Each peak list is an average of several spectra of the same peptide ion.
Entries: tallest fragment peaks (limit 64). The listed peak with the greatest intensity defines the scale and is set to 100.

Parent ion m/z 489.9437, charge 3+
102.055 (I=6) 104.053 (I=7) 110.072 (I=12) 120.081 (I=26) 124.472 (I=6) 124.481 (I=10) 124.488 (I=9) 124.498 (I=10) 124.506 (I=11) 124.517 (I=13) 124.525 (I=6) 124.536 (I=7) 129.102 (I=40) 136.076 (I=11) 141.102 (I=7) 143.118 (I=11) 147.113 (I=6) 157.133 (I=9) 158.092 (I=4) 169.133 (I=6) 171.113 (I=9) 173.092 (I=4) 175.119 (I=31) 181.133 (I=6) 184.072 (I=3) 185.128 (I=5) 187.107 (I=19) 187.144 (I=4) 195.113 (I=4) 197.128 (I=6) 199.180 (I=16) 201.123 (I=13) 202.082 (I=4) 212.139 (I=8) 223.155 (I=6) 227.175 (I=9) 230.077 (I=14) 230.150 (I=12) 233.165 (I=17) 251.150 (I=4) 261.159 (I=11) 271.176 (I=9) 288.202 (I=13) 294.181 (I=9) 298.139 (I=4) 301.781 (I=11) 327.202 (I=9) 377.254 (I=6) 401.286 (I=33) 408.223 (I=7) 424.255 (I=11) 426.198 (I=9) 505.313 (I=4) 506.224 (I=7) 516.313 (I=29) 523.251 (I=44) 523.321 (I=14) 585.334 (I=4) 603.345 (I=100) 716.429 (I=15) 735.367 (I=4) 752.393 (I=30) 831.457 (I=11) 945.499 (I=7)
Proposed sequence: KTPPVNDLSDIIR (0.99)
Elemental formula: C64H110N18O21; Monoisotopic mass: 1466.8093 Da; Intensity explained: 60%; Bonds covered: 11 of 12
Peaks accounted for: 175.119 = y(1); 288.202 = y(2); 401.286 = y(3); 516.313 = y(4); 603.345 = y(5); 716.429 = y(6); 831.457 = y(7); 945.499 = y(8); 230.150 = b(2); 327.202 = b(3); 424.255 = b(4); 523.321 = b(5); 752.393 = b(7); 158.092 = y(1)-NH3; 271.176 = y(2)-NH3; 585.334 = y(5)-H2O; 212.139 = b(2)-H2O; 505.313 = b(5)-H2O; 735.367 = b(7)-NH3; 169.133 = internal PV-CO; 195.113 = internal PP; 197.128 = internal PV; 199.180 = internal II-CO; 201.123 = internal LS; 202.082 = internal ND-CO; 227.175 = internal II; 230.077 = internal ND; 294.181 = internal PPV; 408.223 = internal PPVN; 426.198 = internal PVND; 523.251 = internal PPVND

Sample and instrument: The sample is from Escherichia coli. Peptide fragmentation: HCD.